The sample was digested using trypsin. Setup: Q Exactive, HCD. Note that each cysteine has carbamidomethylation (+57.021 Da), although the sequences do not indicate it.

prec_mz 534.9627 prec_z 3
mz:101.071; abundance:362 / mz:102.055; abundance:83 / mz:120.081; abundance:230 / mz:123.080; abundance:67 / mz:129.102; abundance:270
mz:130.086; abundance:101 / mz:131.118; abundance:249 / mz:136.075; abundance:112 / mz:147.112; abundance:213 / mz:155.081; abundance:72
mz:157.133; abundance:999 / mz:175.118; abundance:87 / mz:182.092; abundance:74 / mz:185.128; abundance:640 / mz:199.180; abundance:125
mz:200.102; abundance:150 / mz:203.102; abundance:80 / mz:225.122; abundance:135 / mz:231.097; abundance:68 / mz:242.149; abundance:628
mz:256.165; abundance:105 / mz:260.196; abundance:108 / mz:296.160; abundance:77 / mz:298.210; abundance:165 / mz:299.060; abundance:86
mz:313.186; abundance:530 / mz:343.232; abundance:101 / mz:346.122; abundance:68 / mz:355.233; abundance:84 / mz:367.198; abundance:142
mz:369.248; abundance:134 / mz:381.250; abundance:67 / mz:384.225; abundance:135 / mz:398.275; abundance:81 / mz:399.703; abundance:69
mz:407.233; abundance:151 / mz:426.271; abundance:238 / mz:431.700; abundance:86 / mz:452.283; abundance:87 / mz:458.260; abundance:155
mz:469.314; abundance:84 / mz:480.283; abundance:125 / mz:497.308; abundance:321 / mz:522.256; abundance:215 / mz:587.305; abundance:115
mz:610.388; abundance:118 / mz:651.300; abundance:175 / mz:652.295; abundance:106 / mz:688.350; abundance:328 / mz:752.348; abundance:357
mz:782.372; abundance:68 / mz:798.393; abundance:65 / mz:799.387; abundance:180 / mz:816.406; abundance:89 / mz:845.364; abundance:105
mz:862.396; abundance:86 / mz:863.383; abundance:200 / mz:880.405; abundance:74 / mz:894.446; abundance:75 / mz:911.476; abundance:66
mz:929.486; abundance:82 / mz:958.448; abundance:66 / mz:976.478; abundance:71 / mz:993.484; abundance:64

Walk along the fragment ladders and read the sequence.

A neutral mass of 1601.866 Da follows from the precursor at m/z 534.9627 with charge 3+.

The y ladder begins at 19.018 (water plus a proton) and is read from the C-terminus:
y1 147.112: +128.094 = K
y2 260.196: +113.084 = L/I
y3 407.233: +147.037 = M(+15.99)
y4 522.256: +115.023 = D
y5 651.300: +129.044 = E
y6 752.348: +101.048 = T
y7 880.405: +128.057 = Q
y8 993.484: +113.079 = L/I
From the last y ion to the whole peptide (MH+): 609.39 = a gap, left open

b fragments, read from the N-terminus, starting with one proton (1.007):
b2 185.128: +184.121 = a gap, perhaps A + L/I
b3 298.210: +113.082 = L/I
b4 426.271: +128.061 = Q
b5 497.308: +71.037 = A
b6 610.388: +113.080 = L/I

That gives [184.121 Da]LQALLQTEDM[Oxidation]LK; these steps do not settle the rest. I and L are not distinguished.

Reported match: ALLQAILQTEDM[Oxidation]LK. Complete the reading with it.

Gap 184.121 -> AL (184.121)
Calculated mass 1601.870 Da; observed 1601.866 Da.

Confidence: 99%
Fragment ions:
157.133 a(2)
185.128 b(2)
242.149 internal-LQ
313.186 internal-LQA
101.071 immonium Q
752.348 y(6)
688.350 y(6)-CH4SO
497.308 b(5)
129.102 y(1)-H2O
426.271 b(4)
522.256 y(4)
147.112 y(1)
863.383 y(7)-NH3
651.300 y(5)
298.210 b(3)
458.260 y(4)-CH4SO
407.233 y(3)
200.102 internal-QA
480.283 b(5)-NH3
610.388 b(6)
587.305 y(5)-CH4SO
260.196 y(2)
343.232 y(3)-CH4SO
130.086 y(1)-NH3
816.406 y(7)-CH4SO
862.396 y(7)-H2O
431.700 y(7)-H2O 2+
355.233 internal-LLQ
469.314 a(5)
102.055 immonium E
929.486 y(8)-CH4SO
398.275 a(4)
203.102 internal-TE-CO
880.405 y(7)
346.122 internal-TED
231.097 internal-TE
993.484 y(8)